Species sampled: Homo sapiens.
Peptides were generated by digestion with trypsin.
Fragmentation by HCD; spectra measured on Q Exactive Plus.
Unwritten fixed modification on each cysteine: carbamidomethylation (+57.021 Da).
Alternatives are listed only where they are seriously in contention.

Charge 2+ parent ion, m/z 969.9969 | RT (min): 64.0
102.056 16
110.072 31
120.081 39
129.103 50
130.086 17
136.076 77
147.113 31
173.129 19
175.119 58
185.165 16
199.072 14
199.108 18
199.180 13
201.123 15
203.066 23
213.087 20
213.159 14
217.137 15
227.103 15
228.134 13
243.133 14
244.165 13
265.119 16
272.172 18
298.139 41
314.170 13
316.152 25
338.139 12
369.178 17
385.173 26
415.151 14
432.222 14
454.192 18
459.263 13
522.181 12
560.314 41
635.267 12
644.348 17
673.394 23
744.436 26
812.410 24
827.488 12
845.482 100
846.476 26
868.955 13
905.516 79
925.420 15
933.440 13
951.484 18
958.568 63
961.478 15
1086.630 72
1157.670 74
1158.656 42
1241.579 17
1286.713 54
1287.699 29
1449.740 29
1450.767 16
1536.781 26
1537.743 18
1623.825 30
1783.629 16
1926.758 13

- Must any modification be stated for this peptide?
  No.

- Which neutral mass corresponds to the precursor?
  With 1.00728 as the proton mass, (m/z − 1.00728) × 2 = 1937.979 Da.

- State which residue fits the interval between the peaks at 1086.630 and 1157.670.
  The gap equals 71.040 and corresponds to alanine (A), which has a residue mass of 71.037.

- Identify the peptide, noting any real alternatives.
  DSISSYEAQITALKQER
Reliability: 99%

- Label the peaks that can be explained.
  102.056,E immonium
136.076,Y immonium
173.129,internal SI-CO
175.119,y(1)
201.123,internal SI
203.066,b(2)
298.139,b(3)-H2O
316.152,b(3)
385.173,b(4)-H2O
432.222,y(3)
560.314,y(4)
635.267,b(6)-H2O
673.394,y(5)
744.436,y(6)
812.410,y(14)^2
827.488,y(7)-H2O
845.482,y(7)
868.955,y(15)^2
958.568,y(8)
961.478,prec-NH3^2
1086.630,y(9)
1157.670,y(10)
1286.713,y(11)
1536.781,y(13)
1623.825,y(14)

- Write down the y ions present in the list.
  y1, y3, y4, y5, y6, y7, y8, y9, y10, y11, y13, y14 and y15.

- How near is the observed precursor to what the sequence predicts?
  Error +5.1 ppm vs. calculated m/z 969.9920.

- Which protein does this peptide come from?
  Rab GTPase-binding effector protein 2 (RABEP2, Q9H5N1), residues 92 to 108.

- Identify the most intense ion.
  The annotation at m/z 845.482 is y(7), which stands for the last 7 residues (TALKQER), charge 1+.